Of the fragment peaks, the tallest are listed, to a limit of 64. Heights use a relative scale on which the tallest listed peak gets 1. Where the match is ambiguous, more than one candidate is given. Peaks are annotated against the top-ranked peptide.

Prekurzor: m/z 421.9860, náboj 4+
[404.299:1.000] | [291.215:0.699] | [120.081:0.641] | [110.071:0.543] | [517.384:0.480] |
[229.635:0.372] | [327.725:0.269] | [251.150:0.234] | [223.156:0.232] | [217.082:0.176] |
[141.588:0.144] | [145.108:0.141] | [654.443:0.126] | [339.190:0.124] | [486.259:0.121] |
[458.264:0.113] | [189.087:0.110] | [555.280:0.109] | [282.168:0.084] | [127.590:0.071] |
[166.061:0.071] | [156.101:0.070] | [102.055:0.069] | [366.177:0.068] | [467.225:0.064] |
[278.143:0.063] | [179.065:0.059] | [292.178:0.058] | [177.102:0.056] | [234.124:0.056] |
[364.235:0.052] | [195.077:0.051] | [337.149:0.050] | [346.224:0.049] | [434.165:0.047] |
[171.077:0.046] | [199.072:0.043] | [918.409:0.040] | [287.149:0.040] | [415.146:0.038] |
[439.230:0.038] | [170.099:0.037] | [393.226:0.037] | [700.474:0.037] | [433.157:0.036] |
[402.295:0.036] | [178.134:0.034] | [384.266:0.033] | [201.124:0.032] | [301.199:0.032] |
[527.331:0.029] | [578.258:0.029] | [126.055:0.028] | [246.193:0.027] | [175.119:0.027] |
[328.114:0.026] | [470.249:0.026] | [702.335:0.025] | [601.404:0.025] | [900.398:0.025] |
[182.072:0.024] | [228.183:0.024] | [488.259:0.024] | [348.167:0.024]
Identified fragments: y1 at 291.22, y2 at 404.30, y3 at 517.38, y4 at 654.44, y4^2 at 327.73, y5^2 at 384.27, b1 at 282.17, b1^2 at 141.59, b2 at 339.19, b2^2 at 170.10, b3 at 486.26, b4^2 at 287.15, b5 at 702.34, b7 at 918.41, b4-H2O at 555.28, b4-H2O^2 at 278.14, b7-H2O at 900.40, a3 at 458.26, int. SE-CO at 189.09, int. SE-H2O at 199.07, int. SE at 217.08, int. IH-CO at 223.16, int. IH at 251.15, int. IHI at 364.24, int. DIH at 366.18, int. SETD at 433.16, int. TDIH at 467.23, E immonium at 102.06, H immonium at 110.07, F immonium at 120.08, whole tag at 145.11
Matches:
- (+144.10)-HGFSETDIHILK(+144.10) (99%)
PTMs: an iTRAQ 4-plex tag on the N-terminus and an iTRAQ 4-plex tag on K12
Chemical formula: C71[13C]6H121N19[15N]2O21
Monoisotopic mass: 1683.9188 Da
Error: -2.3 ppm
Intensity explained: 78%
Backbone bonds with an ion: 10 of 11
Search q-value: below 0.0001
From protein: Epididymal-specific lipocalin-5 (Lcn5, A2AJB7)
Protein positions: 167-178
Taxon: Mus musculus
Stretches of unproven order: T6-D7

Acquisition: Sample from Mus musculus. Proteolysis was carried out with trypsin. MS used: Q Exactive.